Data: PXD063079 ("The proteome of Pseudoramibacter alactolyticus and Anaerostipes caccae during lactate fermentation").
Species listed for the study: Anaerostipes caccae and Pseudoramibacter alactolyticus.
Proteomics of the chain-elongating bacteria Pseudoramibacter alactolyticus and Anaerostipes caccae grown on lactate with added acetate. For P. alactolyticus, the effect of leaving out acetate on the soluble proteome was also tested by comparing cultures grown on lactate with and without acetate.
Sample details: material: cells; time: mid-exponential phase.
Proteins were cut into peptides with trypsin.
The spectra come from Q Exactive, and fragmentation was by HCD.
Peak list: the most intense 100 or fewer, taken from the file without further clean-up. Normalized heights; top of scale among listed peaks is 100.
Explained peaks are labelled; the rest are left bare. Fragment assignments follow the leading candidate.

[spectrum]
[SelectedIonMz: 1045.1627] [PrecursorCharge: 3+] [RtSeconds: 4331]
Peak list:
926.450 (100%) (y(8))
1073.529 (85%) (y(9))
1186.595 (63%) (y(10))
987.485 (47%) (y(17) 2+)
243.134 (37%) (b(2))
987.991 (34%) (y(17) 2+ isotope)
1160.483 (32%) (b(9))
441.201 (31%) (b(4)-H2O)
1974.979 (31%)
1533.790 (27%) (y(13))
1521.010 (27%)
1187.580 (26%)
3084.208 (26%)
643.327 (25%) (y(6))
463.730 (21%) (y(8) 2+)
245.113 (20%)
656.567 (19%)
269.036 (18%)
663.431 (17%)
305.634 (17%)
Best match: IEESDM(ox)YLYPDLDSFLIFPWHSQSGK
Estimated probability: 90%
Competing matches: none close
Formula: C145H205N31O45S; Calculated monoisotopic mass: 3132.4427 Da; Explained intensity: 71%; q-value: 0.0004; From protein: Glutamine synthetase (glnA, B0M8Z4); Organism: Anaerostipes caccae; Order not fixed by the main ion series: I1-E2, E3-Y9, P10-D13, S14-L16, P19-W20, H21-K26